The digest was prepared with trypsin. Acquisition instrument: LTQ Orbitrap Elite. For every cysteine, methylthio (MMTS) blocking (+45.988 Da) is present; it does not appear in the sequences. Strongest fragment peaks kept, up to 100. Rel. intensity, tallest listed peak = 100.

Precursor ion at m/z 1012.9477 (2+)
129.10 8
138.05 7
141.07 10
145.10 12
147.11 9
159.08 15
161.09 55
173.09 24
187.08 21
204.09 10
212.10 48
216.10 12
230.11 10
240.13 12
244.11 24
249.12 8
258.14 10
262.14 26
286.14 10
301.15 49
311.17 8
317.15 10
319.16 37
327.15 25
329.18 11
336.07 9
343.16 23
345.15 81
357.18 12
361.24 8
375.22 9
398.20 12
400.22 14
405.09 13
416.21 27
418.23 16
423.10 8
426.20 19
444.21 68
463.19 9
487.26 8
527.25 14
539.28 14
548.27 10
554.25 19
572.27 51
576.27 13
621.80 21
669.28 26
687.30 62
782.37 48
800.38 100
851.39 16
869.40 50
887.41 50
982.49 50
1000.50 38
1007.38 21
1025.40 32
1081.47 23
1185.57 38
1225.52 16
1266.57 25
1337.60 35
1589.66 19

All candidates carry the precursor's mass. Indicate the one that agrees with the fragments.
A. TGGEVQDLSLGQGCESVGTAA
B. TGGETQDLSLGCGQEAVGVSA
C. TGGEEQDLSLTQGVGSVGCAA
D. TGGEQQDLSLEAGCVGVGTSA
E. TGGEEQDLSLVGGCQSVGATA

A, that is, TGGEVQDLSLGQGCESVGTAA. Matched b and y ion counts: 16 for A, 3 for B, 4 for C, 3 for D and 6 for E.

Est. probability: 99%
Peak identities:
b2-H2O: 141.07
TA-CO internal: 145.10
b2: 159.08
y2: 161.09
TA internal: 173.09
GTA-H2O internal: 212.10
b3: 216.10
GTA internal: 230.11
SLG-H2O internal: 240.13
SLG internal: 258.14
y3: 262.14
GEV internal: 286.14
y4-H2O: 301.15
a4: 317.15
y4: 319.16
VGTA internal: 329.18
GCE internal: 336.07
VQD internal: 343.16
b4: 345.15
EVQ internal: 357.18
y5-H2O: 400.22
a5: 416.21
y5: 418.23
GCES internal: 423.10
b5-H2O: 426.20
b5: 444.21
y6-H2O: 487.26
b6-H2O: 554.25
b6: 572.27
b7-H2O: 669.28
b7: 687.30
b8-H2O: 782.37
b8: 800.38
b9-H2O: 869.40
b9: 887.41
b10-H2O: 982.49
b10: 1000.50
y11-H2O: 1007.38
y11: 1025.40
b12: 1185.57
y13: 1225.52
b16-H2O: 1589.66